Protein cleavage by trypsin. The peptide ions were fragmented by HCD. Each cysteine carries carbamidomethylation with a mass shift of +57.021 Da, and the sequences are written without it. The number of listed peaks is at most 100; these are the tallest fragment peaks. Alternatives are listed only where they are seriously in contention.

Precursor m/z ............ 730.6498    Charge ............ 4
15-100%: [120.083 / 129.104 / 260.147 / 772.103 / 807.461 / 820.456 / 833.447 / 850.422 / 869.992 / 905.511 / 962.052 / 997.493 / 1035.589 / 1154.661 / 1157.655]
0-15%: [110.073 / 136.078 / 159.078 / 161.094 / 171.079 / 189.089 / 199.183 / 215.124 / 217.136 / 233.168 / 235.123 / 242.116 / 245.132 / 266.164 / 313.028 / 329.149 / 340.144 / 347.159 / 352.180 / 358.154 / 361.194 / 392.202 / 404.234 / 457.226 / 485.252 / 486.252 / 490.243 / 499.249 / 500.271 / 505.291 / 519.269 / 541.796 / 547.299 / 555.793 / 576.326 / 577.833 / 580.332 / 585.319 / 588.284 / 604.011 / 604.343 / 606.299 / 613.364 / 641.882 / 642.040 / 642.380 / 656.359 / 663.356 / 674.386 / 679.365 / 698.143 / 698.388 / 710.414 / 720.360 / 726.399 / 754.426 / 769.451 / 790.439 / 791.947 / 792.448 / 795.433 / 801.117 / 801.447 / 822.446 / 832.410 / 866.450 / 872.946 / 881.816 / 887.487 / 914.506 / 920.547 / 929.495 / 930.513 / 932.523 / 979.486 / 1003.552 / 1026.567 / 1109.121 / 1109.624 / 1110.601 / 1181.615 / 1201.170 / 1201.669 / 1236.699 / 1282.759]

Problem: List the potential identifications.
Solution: MKTSASPFFLAVGYHKPHIPFRYPK, very strong, 99%

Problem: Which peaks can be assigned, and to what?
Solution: immonium H at 110.07; immonium F at 120.08; y1-H2O at 129.10; immonium Y at 136.08; SA internal at 159.08; TS-CO internal at 161.09; TS-H2O internal at 171.08; TS internal at 189.09; PF-CO internal at 217.14; PH internal at 235.12; PF internal at 245.13; b2 at 260.15; HK internal at 266.16; TSAS internal at 347.16; b7(2+) at 352.18; GYH internal at 358.15; b3 at 361.19; PFF internal at 392.20; y6(2+) at 404.23; VGYH internal at 457.23; GYHK internal at 486.25; b9-H2O(2+) at 490.24; b9(2+) at 499.25; PFFL internal at 505.29; b5 at 519.27; b10(2+) at 555.79; PFFLA internal at 576.33; y9(2+) at 577.83; y14(3+) at 580.33; b6-H2O at 588.28; y15(3+) at 604.01; y15(3+)+i at 604.34; b6 at 606.30; y10(2+) at 641.88; y10(2+)+i at 642.38; y11(2+) at 710.41; prec-NH3(4+) at 726.40; y19(3+) at 772.10; y6-NH3 at 790.44; y12(2+) at 791.95; y12(2+)+i at 792.45; y20(3+) at 801.12; y20(3+)+i at 801.45; y6 at 807.46; y13(2+) at 820.46; b8-H2O at 832.41; b8 at 850.42; y14(2+) at 869.99; y23(3+) at 887.49; y15(2+) at 905.51; y7 at 920.55; y16(2+) at 962.05; b9-H2O at 979.49; b9 at 997.49; y17(2+) at 1035.59; y18(2+) at 1109.12; y18(2+)+i at 1109.62; y9 at 1154.66; y19(2+) at 1157.66; b11 at 1181.62; y20(2+) at 1201.17; y20(2+)+i at 1201.67; y10 at 1282.76